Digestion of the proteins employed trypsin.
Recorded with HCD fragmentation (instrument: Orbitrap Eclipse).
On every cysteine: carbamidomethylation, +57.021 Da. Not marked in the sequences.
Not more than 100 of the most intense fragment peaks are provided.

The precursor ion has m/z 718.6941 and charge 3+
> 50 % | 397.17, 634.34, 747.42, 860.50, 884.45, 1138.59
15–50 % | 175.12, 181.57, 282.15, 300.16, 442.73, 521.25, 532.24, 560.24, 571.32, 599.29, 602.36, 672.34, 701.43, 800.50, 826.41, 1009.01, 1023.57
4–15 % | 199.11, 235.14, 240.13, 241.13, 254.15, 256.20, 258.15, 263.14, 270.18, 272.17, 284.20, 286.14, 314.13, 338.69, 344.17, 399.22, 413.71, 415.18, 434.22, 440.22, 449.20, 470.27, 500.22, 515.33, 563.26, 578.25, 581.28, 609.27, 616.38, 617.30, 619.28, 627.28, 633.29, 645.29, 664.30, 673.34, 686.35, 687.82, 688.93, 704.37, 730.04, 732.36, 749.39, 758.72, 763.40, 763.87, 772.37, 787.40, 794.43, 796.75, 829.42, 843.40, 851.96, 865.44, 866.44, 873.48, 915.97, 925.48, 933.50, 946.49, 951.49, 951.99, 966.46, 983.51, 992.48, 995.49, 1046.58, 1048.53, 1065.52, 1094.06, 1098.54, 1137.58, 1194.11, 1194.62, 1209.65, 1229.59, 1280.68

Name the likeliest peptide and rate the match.
IK[+42.0106]DLCPGVMDVPTDTPTPR
Match confidence: fairly confident
Next best: [+42.0106]-IKDLCPGVMDVPTDTPTPR (doubtful)
The site of the modification is ambiguous.

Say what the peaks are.
175.12 -> y1, 256.20 -> a2, 272.17 -> y2, 284.20 -> b2, 399.22 -> b3, 413.71 -> b7^2, 434.22 -> y8-17^2, 442.73 -> y8^2, 470.27 -> y4, 571.32 -> y5, 672.34 -> b5, 686.35 -> y6, 787.40 -> y7, 826.41 -> b7, 866.44 -> y8-18, 884.45 -> y8, 925.48 -> b8, 983.51 -> y9, 1098.54 -> y10, 1229.59 -> y11

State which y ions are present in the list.
y1, y2, y4, y5, y6, y7, y8, y9, y10 and y11.

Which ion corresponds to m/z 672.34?
The identity of the m/z 672.34 peak is b5: the first 5 residues (IKDLC), charge 1+.